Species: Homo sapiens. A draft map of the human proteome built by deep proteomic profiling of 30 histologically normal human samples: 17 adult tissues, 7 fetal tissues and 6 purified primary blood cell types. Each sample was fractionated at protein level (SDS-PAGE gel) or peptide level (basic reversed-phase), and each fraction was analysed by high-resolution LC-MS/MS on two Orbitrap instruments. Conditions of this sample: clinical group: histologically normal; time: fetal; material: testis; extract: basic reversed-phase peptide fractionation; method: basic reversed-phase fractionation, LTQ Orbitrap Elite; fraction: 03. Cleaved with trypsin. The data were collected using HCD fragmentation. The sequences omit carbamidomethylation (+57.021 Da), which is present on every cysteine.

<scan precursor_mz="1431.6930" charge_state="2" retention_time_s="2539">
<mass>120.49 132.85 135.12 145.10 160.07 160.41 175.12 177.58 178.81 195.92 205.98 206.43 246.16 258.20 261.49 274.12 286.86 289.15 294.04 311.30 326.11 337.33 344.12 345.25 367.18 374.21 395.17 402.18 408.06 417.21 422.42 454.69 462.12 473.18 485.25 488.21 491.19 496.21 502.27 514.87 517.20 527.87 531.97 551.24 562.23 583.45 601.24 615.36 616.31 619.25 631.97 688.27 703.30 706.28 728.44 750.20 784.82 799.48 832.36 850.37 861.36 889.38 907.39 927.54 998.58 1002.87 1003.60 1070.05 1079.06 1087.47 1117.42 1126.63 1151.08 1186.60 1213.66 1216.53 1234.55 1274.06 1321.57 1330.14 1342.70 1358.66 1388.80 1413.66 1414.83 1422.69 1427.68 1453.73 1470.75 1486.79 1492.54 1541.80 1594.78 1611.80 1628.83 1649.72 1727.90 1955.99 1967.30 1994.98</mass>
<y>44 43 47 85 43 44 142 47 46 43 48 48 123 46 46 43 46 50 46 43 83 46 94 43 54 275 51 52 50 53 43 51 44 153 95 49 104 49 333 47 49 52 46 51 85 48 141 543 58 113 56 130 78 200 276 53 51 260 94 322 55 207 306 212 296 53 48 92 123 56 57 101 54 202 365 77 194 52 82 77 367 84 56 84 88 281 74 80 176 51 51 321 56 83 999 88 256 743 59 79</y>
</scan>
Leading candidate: FGGGGDAGSKGPM[Oxidation]VSAQESQAQAILQQAR
Posterior probability: 0.99
Molecular formula: C118H192N38O43S
Calculated monoisotopic mass: 2861.3726 Da
Precursor mass error: -0.4 ppm
Bond coverage: 20 of 28
Protein: Collagen alpha-1(V) chain (COL5A1, P20908)
Position in protein: 526-554
Taxon: Homo sapiens
Observed mass: 2861.371 Da
Marked peaks: 175.12: y1+; 246.16: y2+; 374.21: y3+; 473.18: b6-H2O+; 485.25: y4-NH3+; 491.19: b6+; 502.27: y4+; 562.23: b7+; 601.24: b8-H2O+; 615.36: y5+; 619.25: b8+; 688.27: b9-H2O+; 706.28: b9+; 728.44: y6+; 799.48: y7+; 927.54: y8+; 998.58: y9+; 1070.05: y20-H2O++; 1079.06: y20++; 1126.63: y10+; 1151.08: y22++; 1186.60: y23++; 1213.66: y11+; 1216.53: b14-H2O+; 1234.55: b14+; 1321.57: b15+; 1342.70: y12+; 1422.69: precursor-H2O++; 1453.73: y13-NH3+; 1470.75: y13+; 1541.80: y14+; 1611.80: y15-NH3+; 1628.83: y15+; 1649.72: b18+; 1727.90: y16+